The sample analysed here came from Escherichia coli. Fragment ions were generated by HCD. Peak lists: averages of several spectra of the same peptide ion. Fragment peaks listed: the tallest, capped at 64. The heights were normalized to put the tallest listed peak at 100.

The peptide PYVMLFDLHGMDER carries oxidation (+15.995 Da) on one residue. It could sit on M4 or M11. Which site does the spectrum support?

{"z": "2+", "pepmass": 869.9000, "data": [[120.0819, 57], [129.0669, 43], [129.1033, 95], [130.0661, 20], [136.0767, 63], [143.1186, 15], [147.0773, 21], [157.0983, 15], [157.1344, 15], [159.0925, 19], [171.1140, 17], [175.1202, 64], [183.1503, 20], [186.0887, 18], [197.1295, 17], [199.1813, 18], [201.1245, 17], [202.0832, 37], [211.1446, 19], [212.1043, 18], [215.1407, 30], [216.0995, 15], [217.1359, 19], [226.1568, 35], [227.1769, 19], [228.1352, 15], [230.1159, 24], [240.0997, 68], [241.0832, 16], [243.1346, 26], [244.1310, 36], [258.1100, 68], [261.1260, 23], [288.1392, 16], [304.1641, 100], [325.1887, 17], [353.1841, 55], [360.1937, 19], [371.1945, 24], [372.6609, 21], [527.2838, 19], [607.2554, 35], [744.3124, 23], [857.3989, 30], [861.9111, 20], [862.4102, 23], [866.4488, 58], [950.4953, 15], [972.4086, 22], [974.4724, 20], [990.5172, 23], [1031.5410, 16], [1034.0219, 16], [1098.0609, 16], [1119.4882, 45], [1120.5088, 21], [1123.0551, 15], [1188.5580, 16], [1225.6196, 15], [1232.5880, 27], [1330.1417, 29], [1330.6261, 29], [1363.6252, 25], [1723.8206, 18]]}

The site that agrees with y5 at 607.2554, y7 at 857.3989 and y9 at 1119.4882 is M4 and not M11. Site: M4. Peptide: PYVM(ox)LFDLHGMDER.

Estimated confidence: 99%
Annotation: 120.0819 [imm(F)], 136.0767 [imm(Y)], 175.1202 [y1], 261.1260 [b2], 304.1641 [y2], 360.1937 [b3], 607.2554 [y5], 744.3124 [y6], 857.3989 [y7], 1119.4882 [y9], 1120.5088 [y9 isotope], 1232.5880 [y10]